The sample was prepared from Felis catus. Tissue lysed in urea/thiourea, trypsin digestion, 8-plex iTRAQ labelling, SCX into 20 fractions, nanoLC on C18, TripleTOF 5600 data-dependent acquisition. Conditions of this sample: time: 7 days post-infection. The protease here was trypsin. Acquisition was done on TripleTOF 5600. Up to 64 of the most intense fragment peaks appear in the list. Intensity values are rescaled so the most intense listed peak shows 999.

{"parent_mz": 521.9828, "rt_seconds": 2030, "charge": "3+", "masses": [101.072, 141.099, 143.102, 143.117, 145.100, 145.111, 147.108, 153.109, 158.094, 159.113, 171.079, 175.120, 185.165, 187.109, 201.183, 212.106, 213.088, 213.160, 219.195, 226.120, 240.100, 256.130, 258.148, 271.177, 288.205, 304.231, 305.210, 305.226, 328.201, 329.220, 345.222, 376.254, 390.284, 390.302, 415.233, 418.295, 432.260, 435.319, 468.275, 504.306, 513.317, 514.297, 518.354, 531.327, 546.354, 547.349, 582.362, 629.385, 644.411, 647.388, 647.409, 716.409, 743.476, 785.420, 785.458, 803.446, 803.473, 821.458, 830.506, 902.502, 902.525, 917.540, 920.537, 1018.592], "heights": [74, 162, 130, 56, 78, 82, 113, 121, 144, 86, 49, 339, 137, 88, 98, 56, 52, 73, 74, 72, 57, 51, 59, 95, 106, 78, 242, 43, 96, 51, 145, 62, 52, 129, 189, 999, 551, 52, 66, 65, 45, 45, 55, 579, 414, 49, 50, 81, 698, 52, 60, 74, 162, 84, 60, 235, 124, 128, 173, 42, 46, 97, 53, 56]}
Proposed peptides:
- (+304.21)-LQTSSVLVSGLR (firm, 99%)
Modified residues: an iTRAQ 8-plex tag on the N-terminus | Chemical formula: C61[13C]7H122N19[15N]O21 | Monoisotopic mass: 1562.9299 Da | Error: -2.1 ppm
Matched peaks: 175.120 = y1 +R; 288.205 = y2 +L; 345.222 = y3 +G; 432.260 = y4 +S; 531.327 = y5 +V; 644.411 = y6 +L; 743.476 = y7 +V; 830.506 = y8 +S; 917.540 = y9 +S; 1018.592 = y10 +T; 418.295 = b1 +(+304.21)-L; 546.354 = b2 +Q; 647.409 = b3 +T; 821.458 = b5 +SS; 920.537 = b6 +V; 158.094 = y1-17; 271.177 = y2-17; 328.201 = y3-17; 415.233 = y4-17; 513.317 = y5-18; 514.297 = y5-17; 629.385 = b3-18; 803.446 = b5-18; 902.525 = b6-18; 390.302 = a1; 518.354 = a2; 159.113 = internal-SV-28; 185.165 = internal-VL-28; 187.109 = internal-SV; 213.160 = internal-VL; 101.072 = immonium Q